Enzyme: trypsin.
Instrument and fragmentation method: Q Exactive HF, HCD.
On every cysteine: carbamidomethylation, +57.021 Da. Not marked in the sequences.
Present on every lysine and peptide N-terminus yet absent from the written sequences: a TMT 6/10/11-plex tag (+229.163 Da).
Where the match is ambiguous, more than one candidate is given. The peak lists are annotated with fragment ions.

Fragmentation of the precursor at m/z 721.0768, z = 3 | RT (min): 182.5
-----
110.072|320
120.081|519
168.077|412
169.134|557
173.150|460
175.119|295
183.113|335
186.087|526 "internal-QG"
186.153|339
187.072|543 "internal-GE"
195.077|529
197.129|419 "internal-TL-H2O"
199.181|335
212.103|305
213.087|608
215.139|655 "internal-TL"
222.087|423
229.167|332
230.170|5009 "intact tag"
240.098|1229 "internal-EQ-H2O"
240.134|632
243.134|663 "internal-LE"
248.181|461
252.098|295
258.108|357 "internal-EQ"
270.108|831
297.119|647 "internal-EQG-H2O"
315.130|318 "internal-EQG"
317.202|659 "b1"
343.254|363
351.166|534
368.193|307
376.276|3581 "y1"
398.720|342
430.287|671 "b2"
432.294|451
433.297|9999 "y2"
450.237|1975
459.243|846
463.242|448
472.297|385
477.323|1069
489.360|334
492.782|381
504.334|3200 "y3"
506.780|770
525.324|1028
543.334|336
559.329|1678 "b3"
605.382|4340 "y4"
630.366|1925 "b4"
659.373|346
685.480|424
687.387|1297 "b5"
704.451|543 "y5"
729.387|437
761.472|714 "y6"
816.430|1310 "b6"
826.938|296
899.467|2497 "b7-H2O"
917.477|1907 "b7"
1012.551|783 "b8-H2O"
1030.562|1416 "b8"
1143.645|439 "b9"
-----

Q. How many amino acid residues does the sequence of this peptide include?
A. It has 17 residues.

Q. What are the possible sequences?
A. SLEAGETLIEQGVTAGK
Assignment confidence: very high
Runners-up: none close

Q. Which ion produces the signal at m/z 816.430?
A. m/z 816.430 = b6; the first 6 residues (SLEAGE), charge 1+.